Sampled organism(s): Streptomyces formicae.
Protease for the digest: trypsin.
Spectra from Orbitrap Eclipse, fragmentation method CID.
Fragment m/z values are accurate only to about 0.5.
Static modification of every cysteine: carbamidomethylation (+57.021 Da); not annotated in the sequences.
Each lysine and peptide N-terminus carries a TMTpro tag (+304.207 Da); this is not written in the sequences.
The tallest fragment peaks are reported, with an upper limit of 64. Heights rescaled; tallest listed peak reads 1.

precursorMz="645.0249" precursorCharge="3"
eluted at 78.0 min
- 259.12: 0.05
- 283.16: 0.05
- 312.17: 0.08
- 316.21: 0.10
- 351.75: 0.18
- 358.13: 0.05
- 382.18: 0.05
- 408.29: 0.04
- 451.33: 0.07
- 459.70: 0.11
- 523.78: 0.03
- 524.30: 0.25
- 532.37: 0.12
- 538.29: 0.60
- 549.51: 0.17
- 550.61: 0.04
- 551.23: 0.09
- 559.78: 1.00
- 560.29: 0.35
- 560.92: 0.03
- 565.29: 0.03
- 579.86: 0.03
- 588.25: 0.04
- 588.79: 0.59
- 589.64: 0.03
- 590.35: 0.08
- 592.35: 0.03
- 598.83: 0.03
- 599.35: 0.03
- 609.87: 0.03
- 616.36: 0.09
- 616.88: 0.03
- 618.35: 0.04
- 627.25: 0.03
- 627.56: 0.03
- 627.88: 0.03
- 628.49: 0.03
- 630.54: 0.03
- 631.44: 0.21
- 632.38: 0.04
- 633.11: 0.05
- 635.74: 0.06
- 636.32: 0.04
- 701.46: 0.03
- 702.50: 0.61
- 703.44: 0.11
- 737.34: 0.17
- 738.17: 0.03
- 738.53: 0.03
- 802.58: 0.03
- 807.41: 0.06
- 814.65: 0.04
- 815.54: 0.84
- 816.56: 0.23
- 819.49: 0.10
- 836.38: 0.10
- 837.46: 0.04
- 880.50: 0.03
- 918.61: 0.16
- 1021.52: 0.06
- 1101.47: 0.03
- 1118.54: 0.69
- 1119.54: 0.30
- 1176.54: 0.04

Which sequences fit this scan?
  AGVVAIPNAVFYDHR [0.99]

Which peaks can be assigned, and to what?
y2	312.17
b4^2+	316.21
b5^2+	351.75
b3	532.37
b9^2+	549.51
y9-17^2+ or y9-18^2+	551.23
y9^2+	559.78
y4	590.35
y10^2+	616.36
b4	631.44
b4 13C	632.38
y12^2+	701.46
b5	702.50
b5 13C	703.44
y5	737.34
y5 13C	738.17
b6	815.54
b6 13C	816.56
y6-17	819.49
y6	836.38
y6 13C	837.46
y8	1021.52
y9	1118.54
y9 13C	1119.54